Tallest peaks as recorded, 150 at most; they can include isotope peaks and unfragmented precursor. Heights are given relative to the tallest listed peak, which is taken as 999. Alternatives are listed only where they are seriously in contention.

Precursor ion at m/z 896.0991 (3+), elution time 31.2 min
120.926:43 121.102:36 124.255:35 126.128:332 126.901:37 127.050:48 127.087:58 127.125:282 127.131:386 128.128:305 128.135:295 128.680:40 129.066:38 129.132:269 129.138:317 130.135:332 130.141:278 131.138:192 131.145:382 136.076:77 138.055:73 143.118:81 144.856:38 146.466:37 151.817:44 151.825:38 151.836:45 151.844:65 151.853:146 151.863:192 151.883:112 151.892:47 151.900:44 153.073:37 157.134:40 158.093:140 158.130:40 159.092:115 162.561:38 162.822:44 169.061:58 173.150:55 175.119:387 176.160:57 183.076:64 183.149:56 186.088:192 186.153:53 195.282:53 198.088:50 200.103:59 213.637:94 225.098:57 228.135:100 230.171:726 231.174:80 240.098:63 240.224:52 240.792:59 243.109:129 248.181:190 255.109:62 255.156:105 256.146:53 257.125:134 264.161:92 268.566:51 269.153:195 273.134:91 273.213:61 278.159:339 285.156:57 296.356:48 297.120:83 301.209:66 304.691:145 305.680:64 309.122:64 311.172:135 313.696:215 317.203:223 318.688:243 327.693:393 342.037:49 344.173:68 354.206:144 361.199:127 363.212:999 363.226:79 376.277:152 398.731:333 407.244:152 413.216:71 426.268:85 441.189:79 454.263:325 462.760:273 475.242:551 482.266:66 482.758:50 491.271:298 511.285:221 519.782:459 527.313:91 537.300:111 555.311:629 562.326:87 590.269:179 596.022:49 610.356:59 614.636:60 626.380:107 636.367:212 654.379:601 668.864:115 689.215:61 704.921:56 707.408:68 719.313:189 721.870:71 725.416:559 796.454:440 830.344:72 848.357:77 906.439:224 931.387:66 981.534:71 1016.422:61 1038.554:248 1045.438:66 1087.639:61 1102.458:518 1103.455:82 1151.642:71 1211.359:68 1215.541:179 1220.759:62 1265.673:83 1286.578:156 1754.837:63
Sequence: (+229.16)-SHTVAAQGGINAALGNM(+15.99)EEDNWR (high)
Modified residues: a TMT 6/10/11-plex tag on the N-terminus and oxidation on M17 | Elemental formula: C109[13C]4H177N34[15N]O39S | Calculated mass: 2685.2768 Da | Precursor mass error: -0.5 ppm | Bonds covered: 18 of 22 | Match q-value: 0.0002 | Protein: Succinate dehydrogenase [ubiquinone] flavoprotein subunit, mitochondrial (Sdha, Q920L2) | Protein positions: 90-112 | Taxon: Rattus norvegicus | Neutral mass: 2685.275 Da
Annotated peaks: 363.212 b5 2+, 230.171 tag ion, 555.311 b3, 654.379 b4, 725.416 b5, 475.242 y3, 1102.458 y9-CH4SO, 519.782 b9 2+, 796.454 b6, 327.693 b4 2+, 175.119 y1, 127.131 tag reporter, 131.145 tag reporter, 278.159 b3 2+, 398.731 b6 2+, 126.128 tag reporter, 130.135 tag reporter, 454.263 b2, 129.138 tag reporter, 128.128 tag reporter, 491.271 b8 2+, 128.135 tag reporter, 127.125 tag reporter, 130.141 tag reporter, 462.760 b7 2+, 129.132 tag reporter, 1038.554 b9, 318.688 b4-H2O 2+, 317.203 b1, 636.367 b4-H2O, 269.153 b3-H2O 2+, 131.138 tag reporter, 186.088 QG internal, 719.313 y5, 590.269 y4, 1215.541 y10-CH4SO, 1286.578 y11-CH4SO, 354.206 b5-H2O 2+, 158.093 y1-NH3, 257.125 AQG internal, 243.109 QGG internal, 361.199 y2, 159.092 imm(W), 668.864 b12 2+, 537.300 b3-H2O, 626.380 a4, 228.135 IN internal, 527.313 a3, 426.268 a2, 1265.673 b11, 1103.455 y9-CH4SO iso1, 231.174 tag ion iso1, 848.357 y6, 830.344 y6-H2O, 981.534 b8, 1151.642 b10, 344.173 y2-NH3, 707.408 b5-H2O, 1045.438 y8-CH4SO, 482.266 b8-H2O 2+, 931.387 y7-CH4SO, 200.103 AQ internal, 285.156 GIN internal, 482.758 b8-NH3 2+

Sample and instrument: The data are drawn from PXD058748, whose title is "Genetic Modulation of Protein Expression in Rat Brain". In terms of species, the sample is from Rattus norvegicus. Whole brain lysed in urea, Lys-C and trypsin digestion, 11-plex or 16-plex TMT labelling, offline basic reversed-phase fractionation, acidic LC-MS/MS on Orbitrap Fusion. Recorded for this sample: material: whole brain. Digested with trypsin. The mass spectrometer used was Orbitrap Fusion, with HCD as the fragmentation method.